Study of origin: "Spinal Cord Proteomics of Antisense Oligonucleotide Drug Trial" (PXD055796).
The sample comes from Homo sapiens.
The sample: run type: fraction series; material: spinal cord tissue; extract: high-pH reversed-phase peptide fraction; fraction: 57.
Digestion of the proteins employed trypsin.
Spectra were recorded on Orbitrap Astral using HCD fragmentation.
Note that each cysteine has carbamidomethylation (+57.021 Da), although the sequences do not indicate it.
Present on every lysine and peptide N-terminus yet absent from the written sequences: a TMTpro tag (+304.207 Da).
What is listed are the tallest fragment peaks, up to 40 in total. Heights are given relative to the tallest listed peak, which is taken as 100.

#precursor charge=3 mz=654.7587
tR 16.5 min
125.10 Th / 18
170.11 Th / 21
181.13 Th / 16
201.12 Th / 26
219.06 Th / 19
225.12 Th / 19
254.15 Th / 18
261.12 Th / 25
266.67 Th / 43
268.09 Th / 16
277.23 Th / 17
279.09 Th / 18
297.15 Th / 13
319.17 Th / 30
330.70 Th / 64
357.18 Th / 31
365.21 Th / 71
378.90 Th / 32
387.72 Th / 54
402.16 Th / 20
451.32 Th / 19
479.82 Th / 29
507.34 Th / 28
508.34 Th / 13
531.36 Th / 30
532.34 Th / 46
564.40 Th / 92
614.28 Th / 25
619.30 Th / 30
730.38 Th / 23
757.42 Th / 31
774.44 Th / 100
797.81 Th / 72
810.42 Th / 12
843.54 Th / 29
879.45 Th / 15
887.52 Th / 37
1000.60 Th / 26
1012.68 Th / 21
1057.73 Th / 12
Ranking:
#1 NLQNLLILTAIK - 99%
PTMs: only the fixed ones
Formula: C78[13C]14H162N18[15N]4O23
Explained intensity: 29%
Bond coverage: 6 of 11
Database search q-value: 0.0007
Precursor neutral mass: 1961.254 Da
Order taken from the database: N1-L2, Q3-N4, I7-A10
Peak assignments:
ion	m/z
y1	451.32
b2	532.34
y2	564.40
b4-NH3	757.42
b4	774.44
b5	887.52
b6	1000.60
y7-H2O	1057.73